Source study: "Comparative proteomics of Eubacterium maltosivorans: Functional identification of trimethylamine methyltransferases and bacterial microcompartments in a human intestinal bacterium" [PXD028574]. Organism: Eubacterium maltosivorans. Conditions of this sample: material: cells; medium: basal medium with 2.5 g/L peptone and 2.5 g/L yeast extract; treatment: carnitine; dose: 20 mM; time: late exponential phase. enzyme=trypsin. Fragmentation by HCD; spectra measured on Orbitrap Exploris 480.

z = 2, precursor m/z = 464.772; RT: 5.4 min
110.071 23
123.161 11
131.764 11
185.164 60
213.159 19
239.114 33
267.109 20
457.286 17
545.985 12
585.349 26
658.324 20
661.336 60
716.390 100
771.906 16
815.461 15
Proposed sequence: IVMQGRPK - 99%
Calculated mass: 927.5324 Da | Share of listed intensity explained: 54% | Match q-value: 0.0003 | From protein: Energy-coupling factor transporter ATPase (CPZ25_010350, A0A4P9CD29) | Organism: Eubacterium maltosivorans | Residues the ladder does not order: G5-K8
Peak identities:
457.286  y4
585.349  y5
716.390  y6
815.461  y7
213.159  b2
185.164  a2